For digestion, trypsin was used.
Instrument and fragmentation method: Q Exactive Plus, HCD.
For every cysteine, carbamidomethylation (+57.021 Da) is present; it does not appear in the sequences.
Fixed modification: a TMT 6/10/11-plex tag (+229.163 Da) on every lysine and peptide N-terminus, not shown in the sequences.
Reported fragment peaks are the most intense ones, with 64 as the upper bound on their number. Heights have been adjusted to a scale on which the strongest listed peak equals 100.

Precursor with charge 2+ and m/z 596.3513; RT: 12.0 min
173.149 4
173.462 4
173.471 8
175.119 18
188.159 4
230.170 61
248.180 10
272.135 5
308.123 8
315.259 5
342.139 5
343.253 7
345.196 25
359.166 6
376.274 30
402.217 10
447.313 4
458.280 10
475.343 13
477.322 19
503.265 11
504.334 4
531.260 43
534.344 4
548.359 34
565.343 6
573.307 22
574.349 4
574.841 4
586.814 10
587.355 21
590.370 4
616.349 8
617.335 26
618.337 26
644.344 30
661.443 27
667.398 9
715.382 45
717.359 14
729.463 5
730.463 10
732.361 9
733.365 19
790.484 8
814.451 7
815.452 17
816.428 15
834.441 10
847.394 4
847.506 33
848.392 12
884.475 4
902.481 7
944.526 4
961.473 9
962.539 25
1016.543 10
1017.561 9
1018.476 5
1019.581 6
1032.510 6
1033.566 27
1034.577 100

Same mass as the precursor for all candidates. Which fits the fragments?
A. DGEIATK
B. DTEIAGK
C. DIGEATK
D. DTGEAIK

Best fit: A
Ion types: b and y; matched: 12 for A, 5 for B, 9 for C and 5 for D.

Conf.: 0.99
Peak assignments:
  230.170 tag ion
  345.196 b1
  376.274 y1
  402.217 b2
  477.322 y2
  503.265 a3
  531.260 b3
  548.359 y3
  616.349 a4
  644.344 b4
  661.443 y4
  715.382 b5
  790.484 y5
  816.428 b6
  847.506 y6
Further peaks fit a co-eluting peptide: IDDAAVSNR, charge 2, m/z 595.32; its peaks: y1 175.119, b2 458.280, b3 573.307, y6 617.335, y7 732.361, b6 814.451, y8 847.394